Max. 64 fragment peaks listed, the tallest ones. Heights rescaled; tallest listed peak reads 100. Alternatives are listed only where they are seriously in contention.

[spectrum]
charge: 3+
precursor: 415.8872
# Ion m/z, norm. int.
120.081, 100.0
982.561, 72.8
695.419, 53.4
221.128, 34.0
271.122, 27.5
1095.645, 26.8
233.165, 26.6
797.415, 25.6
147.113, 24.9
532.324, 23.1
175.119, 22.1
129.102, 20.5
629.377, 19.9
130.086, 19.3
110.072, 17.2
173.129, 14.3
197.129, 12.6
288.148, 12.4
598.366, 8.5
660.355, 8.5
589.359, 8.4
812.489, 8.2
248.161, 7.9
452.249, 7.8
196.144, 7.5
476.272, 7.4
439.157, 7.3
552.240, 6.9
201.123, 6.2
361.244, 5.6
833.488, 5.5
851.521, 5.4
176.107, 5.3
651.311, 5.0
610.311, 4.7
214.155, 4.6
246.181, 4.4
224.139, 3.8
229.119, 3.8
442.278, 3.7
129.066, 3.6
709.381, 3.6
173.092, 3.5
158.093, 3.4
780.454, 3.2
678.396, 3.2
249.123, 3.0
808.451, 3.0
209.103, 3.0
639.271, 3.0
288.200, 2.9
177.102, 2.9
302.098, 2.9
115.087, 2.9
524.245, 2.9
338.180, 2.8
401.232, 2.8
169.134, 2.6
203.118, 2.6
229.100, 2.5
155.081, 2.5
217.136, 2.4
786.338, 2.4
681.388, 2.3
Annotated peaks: 147.113 y1 | 246.181 y2 | 660.355 y6 | 797.415 y7 | 249.123 b2 | 129.102 y1-H2O | 130.086 y1-NH3 | 221.128 a2 | 302.098 ADD internal | 338.180 TVH internal | 439.157 HADD internal | 110.072 immonium H | 120.081 immonium F
Possible peptides:
* TFTVHADDLVK: 99%
Molecular formula: C56H88N14O18
Precursor error: -0.3 ppm
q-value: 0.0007
Observed mass: 1244.640 Da

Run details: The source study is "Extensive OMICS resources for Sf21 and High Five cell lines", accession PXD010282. The study covers Spodoptera frugiperda and Trichoplusia ni. Sample details: strain: Sf21; material: cells; extract: tryptic peptides, high pH reversed-phase prefractionated; method: MaxQuant Andromeda peak list, HCD FTMS. The peptides result from digestion with trypsin. Fragment m/z values are singly charged equivalents where a charge could be assigned, and as recorded otherwise.